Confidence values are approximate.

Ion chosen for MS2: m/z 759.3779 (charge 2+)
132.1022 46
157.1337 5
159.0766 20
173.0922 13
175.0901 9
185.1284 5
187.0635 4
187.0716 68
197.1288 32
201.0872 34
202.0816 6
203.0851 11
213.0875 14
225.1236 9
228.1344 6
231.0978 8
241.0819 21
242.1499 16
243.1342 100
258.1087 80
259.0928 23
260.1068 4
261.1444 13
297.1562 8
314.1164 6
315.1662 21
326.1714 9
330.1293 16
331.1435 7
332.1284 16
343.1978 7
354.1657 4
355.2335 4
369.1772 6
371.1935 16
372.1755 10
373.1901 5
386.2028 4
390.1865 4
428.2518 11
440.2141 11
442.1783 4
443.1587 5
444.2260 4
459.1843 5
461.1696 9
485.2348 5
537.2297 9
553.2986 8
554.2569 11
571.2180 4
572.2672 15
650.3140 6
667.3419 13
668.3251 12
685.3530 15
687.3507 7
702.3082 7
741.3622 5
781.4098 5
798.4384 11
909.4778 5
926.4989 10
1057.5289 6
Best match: DAAINSLLQMAEEL (confidence 0.99)
Mods: none | Molecular formula: C64H108N16O24S | Precursor mass error: -2.0 ppm | Backbone bonds with an ion: 12 of 13 | Order not fixed by the main ion series: D1-A2
Ions assigned:
- 132.1022: y_1 +L
- 261.1444: y_2 +E
- 390.1865: y_3 +E
- 187.0716: b_2 +DA
- 258.1087: b_3 +A
- 371.1935: b_4 +I
- 485.2348: b_5 +N
- 572.2672: b_6 +S
- 685.3530: b_7 +L
- 798.4384: b_8 +L
- 926.4989: b_9 +Q
- 1057.5289: b_10 +M
- 243.1342: y_2-H2O
- 372.1755: y_3-H2O
- 702.3082: y_6-H2O
- 554.2569: b_6-H2O
- 667.3419: b_7-H2O
- 668.3251: b_7-NH3
- 781.4098: b_8-NH3
- 909.4778: b_9-NH3
- 159.0766: a_2
- 343.1978: a_4
- 157.1337: internal AI-CO
- 173.0922: internal AE-CO
- 175.0901: internal MA-CO
- 185.1284: internal AI
- 201.0872: internal AE
- 202.0816: internal NS
- 203.0851: internal MA
- 228.1344: internal IN
- 231.0978: internal EE-CO
- 241.0819: internal EE-H2O
- 242.1499: internal LQ
- 259.0928: internal EE
- 260.1068: internal QM
- 297.1562: internal INS-H2O
- 314.1164: internal MAE-H2O
- 315.1662: internal INS
- 330.1293: internal AEE
- 331.1435: internal QMA
- 332.1284: internal MAE
- 355.2335: internal LLQ
- 373.1901: internal LQM
- 386.2028: internal AINS
- 428.2518: internal INSL
- 444.2260: internal LQMA
- 461.1696: internal MAEE

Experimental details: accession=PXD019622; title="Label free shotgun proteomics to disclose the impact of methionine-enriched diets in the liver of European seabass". Sampled organism(s): Dicentrarchus labrax. The sample: material: liver; time: 85 days of feeding. Protein cleavage by trypsin. The instrument in this experiment was Q Exactive.